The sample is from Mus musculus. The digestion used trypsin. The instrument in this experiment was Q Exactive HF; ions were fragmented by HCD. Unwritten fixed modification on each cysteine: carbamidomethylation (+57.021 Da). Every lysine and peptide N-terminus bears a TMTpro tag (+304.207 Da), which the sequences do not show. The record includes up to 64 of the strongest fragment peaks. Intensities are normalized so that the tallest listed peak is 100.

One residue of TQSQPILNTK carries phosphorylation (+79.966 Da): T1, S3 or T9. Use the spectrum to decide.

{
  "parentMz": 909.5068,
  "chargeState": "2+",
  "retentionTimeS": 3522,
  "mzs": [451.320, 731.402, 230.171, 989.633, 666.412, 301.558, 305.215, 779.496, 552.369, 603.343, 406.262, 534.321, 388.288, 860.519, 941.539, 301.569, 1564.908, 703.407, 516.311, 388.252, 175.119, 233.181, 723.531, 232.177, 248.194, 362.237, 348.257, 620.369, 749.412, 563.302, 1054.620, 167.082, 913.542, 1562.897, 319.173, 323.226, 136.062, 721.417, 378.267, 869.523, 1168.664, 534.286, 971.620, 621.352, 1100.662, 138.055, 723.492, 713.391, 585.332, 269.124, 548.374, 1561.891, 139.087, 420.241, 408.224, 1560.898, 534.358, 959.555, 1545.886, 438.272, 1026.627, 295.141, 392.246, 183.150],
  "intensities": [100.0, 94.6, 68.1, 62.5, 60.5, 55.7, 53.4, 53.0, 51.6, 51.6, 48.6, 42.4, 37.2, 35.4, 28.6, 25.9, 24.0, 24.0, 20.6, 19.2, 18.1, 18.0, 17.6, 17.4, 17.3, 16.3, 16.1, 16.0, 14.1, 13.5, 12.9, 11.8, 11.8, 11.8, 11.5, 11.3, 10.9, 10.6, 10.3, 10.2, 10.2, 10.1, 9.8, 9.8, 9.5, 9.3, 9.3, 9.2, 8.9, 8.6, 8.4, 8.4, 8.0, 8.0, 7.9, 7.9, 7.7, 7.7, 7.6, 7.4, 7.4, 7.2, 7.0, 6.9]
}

Localization to S3 is in line with b1 at 406.262 and b2 at 534.321; localization to T1 is not. The evidence from y3 at 666.412, y4 at 779.496 and y6 at 989.633 fits S3 and not T9. Modified at S3: TQS(ph)QPILNTK.

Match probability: 0.99
Marked peaks: 305.215 whole tag | 378.267 a1 | 406.262 b1 | 438.272 internal-PILN | 451.320 y1 | 516.311 b2-H2O | 534.321 b2 | 534.358 y2-H2O | 552.369 y2 | 603.343 b3-H3PO4 | 666.412 y3 | 731.402 b4-H3PO4 | 779.496 y4 | 860.519 precursor-H3PO4^2+ | 941.539 b6-H3PO4 | 971.620 y6-H2O | 989.633 y6 | 1054.620 b7-H3PO4 | 1100.662 y7-NH3 | 1168.664 b8-H3PO4